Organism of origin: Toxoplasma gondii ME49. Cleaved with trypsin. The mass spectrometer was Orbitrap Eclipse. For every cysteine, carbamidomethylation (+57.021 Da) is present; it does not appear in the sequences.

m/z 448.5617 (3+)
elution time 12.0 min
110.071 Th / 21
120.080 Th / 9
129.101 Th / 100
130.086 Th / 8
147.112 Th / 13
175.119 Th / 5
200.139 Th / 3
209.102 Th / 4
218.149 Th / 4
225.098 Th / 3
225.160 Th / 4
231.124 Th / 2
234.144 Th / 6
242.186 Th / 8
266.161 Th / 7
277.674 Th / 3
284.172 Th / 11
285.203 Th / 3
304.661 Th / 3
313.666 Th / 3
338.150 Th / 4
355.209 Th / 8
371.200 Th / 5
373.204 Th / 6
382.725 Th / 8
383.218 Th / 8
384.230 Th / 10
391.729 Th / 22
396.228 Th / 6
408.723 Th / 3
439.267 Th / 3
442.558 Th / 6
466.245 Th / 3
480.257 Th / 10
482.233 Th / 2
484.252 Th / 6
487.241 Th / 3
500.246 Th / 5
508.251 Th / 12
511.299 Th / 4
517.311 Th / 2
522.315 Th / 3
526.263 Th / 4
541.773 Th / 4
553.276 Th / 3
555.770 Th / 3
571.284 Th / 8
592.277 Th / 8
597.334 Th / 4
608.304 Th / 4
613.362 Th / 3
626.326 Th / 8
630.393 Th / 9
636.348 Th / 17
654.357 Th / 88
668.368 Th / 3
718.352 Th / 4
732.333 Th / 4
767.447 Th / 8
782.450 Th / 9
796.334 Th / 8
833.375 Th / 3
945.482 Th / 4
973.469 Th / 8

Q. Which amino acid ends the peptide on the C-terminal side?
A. The residue is lysine (K).

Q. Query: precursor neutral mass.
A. The m/z less the proton mass (1.00728), all multiplied by 3, is 1342.663 Da.

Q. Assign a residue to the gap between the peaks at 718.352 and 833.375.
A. Peak-to-peak difference 115.023; matches aspartate (D), residue mass 115.027.

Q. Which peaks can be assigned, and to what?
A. y1 (147.11), y2 (234.14), y3 (371.20), y4 (500.25), y5 (571.28), y6 (718.35), y7 (833.38), b2 (285.20), b4 (511.30), b5 (626.33), b5^2+ (313.67), b8 (973.47), b8^2+ (487.24), b9^2+ (555.77), y1-18 (129.10), y1-17 (130.09), y4-18 (482.23), y5-18 (553.28), b5-18^2+ (304.66), a8 (945.48), parent-18^3+ (442.56), imm H (110.07), imm F (120.08)

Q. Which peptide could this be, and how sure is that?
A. RKPEDFAEHSK - confident, 99%

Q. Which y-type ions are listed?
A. y1, y2, y3, y4, y5, y6 and y7.

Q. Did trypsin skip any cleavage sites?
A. 1 skipped, after R1.

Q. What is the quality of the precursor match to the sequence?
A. The calculated value is m/z 448.5616, and the resulting error is +0.2 ppm.

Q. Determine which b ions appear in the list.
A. b2, b4, b5, b8 and b9.